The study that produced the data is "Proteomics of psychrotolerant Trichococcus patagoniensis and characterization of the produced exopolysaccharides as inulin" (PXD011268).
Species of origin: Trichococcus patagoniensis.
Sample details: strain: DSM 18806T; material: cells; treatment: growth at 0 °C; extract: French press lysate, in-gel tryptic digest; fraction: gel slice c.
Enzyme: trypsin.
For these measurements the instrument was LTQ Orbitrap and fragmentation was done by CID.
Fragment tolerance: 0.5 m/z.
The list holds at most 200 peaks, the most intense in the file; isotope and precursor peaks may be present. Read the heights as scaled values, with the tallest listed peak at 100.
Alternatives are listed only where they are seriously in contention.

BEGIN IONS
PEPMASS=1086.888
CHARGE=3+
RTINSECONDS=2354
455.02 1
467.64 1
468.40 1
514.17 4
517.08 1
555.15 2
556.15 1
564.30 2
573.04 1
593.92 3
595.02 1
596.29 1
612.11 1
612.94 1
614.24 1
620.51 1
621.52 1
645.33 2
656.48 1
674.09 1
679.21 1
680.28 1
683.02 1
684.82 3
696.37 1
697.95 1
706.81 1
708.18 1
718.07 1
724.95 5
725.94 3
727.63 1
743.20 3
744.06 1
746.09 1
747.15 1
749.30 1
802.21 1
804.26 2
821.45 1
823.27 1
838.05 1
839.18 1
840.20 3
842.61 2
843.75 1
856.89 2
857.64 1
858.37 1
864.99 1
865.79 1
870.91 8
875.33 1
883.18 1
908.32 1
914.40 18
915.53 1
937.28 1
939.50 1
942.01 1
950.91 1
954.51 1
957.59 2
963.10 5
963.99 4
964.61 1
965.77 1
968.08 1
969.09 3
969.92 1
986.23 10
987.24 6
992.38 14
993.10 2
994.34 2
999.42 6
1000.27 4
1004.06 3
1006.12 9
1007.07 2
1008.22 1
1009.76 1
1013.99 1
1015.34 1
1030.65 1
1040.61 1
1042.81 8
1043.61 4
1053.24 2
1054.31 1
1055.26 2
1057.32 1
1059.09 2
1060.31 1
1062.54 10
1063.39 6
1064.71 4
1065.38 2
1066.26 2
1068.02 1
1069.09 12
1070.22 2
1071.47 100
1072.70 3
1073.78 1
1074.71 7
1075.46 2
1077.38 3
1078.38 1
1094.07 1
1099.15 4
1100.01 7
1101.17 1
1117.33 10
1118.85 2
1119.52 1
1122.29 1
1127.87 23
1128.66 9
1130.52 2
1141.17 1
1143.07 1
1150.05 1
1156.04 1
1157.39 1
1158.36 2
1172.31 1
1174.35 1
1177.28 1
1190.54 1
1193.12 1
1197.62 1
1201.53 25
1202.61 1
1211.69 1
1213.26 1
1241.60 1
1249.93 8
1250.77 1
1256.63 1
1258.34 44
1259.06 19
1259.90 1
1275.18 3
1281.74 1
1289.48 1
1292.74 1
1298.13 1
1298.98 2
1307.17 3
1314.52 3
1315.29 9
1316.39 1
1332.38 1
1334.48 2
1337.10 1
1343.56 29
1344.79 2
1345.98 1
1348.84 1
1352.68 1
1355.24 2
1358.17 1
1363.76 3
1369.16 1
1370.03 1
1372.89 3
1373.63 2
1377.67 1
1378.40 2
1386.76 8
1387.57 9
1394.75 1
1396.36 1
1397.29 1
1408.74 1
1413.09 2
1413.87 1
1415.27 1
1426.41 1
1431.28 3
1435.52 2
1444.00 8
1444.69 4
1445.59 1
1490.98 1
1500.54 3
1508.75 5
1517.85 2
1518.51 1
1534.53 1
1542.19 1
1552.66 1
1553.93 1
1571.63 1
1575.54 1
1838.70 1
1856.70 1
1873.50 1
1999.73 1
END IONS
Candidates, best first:
- ELENSGINFIGTGVSGGEEGALKGPSIMPGGQR	high, 99%
Mods: none | Bond coverage: 17 of 32 | Species: Trichococcus patagoniensis | Measured neutral mass: 3257.642 Da
Peak annotations: y5 at 514.17; y10 at 999.42; y11 2+ at 564.30; y14 2+ at 684.82; y18 2+ at 870.91; y19 2+ at 914.40; y21 2+ at 992.38; y22 2+ at 1042.81; y23 2+ at 1071.47; y24 2+ at 1127.87; y25 2+ at 1201.53; y26 2+ at 1258.34; y27 2+ at 1315.29; y28 2+ at 1343.56; y29 2+ at 1387.57; y30 2+ at 1444.00; y31 2+ at 1508.75; y31 3+ at 1006.12; b7 at 743.20; b10 at 1117.33; y23-H2O 2+ at 1062.54; b13-H2O at 1314.52; b7 M+1 at 744.06; y10 M+1 at 1000.27